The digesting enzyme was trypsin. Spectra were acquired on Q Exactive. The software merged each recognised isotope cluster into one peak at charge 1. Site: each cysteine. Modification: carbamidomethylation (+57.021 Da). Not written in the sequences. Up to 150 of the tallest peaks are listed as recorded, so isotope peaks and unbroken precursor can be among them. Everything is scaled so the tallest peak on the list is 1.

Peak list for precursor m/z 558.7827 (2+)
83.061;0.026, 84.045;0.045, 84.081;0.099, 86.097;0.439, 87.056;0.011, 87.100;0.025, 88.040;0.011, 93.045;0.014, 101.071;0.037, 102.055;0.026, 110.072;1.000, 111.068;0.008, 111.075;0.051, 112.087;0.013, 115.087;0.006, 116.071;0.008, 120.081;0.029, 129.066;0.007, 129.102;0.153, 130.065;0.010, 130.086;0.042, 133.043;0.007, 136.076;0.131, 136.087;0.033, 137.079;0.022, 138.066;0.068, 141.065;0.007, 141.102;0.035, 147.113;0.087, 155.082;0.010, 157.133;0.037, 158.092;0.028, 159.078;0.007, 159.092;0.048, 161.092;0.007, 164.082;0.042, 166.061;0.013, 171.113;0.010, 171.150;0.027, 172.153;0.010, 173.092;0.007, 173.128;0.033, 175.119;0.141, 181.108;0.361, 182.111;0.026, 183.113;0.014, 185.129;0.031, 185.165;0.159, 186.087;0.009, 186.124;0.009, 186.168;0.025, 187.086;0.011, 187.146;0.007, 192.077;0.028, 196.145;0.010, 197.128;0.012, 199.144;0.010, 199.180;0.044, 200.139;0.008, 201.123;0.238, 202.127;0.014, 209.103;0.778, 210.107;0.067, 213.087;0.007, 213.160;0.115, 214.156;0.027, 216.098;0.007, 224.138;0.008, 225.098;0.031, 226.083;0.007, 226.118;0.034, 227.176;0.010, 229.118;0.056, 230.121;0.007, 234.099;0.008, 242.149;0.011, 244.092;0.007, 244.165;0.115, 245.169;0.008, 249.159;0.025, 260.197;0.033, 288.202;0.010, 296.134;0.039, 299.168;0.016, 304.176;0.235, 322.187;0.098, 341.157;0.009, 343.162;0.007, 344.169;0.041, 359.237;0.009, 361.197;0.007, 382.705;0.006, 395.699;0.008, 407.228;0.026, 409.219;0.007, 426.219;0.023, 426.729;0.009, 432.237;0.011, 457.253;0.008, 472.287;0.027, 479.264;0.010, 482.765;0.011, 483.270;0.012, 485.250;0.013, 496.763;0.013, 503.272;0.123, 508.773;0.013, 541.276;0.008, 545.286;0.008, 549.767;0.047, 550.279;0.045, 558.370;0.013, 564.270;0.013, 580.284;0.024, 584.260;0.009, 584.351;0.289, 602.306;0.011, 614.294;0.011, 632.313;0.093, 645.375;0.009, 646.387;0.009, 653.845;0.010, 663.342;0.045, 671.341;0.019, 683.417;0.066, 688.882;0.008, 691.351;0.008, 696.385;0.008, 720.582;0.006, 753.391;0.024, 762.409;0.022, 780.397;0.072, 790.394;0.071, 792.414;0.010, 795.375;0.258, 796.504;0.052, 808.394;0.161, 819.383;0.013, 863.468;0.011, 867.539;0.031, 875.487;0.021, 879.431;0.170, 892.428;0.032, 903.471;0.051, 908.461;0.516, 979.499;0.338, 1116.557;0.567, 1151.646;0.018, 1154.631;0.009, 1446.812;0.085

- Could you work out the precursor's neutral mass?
  M = (m/z − 1.00728) × 2 = 1115.551 Da.

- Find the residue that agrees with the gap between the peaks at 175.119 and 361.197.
  The step is 186.078; tryptophan (W) has residue mass 186.079 and matches it.

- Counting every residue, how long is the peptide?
  A total of 9 residues.

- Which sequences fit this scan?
  HALYEAAWR - 0.99

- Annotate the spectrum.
  imm(E-H2O) 84.045 | imm(L/I) 86.097 | imm(L/I) isotope 87.100 | imm(E) 102.055 | imm(H) 110.072 | imm(H) isotope 111.075 | imm(R-NH3) 112.087 | imm(Y) 136.076 | imm(Y) isotope 137.079 | int(AL-CO) 157.133 | y1-NH3 158.092 | imm(W) 159.092 | y1 175.119 | a2 181.108 | a2 isotope 182.111 | int(AL) 185.129 | b2 209.103 | b2 isotope 210.107 | b3-H2O 304.176 | b3 322.187 | y2-NH3 344.169 | y2 361.197 | y3 432.237 | a4 457.253 | b4 485.250 | y4 503.272 | b5 614.294 | y5 632.313 | y6 795.375 | y7 908.461 | y8 979.499 | precursor 1116.557

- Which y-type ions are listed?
  y1, y2, y3, y4, y5, y6, y7 and y8.

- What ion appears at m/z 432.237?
  m/z 432.237 is labelled y3, which refers to the last 3 residues (AWR), charge 1+.

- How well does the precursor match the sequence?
  The m/z should be 558.7829 in theory, so the error is -0.3 ppm.